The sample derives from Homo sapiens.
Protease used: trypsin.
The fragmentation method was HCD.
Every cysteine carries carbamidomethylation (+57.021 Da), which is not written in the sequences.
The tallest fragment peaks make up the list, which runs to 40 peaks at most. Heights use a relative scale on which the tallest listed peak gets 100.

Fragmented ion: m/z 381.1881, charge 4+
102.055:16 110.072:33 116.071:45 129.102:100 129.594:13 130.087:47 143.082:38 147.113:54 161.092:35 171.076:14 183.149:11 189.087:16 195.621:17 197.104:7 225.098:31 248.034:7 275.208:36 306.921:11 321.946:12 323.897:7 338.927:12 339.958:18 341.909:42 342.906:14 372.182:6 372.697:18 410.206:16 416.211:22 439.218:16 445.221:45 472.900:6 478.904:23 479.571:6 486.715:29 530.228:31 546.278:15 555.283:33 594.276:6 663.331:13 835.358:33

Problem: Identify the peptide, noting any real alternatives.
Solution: STSHFRTGEEDKK
Confidence in the match: 99%
Next best: n/a

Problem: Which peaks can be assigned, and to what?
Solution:
mz,ion
129.10,y1-H2O
147.11,y1
130.09,y1-NH3
445.22,y11 3+
275.21,y2
161.09,a2
555.28,y9 2+
110.07,imm. H
225.10,internal SH
478.90,y12 3+
416.21,y10 3+
195.62,y3 2+
102.06,imm. E
189.09,b2
546.28,y9-H2O 2+
171.08,b2-H2O
129.59,y2-NH3 2+
197.10,internal SH-CO

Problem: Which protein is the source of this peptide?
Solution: Small acidic protein (SMAP, O00193), residues 63 to 75.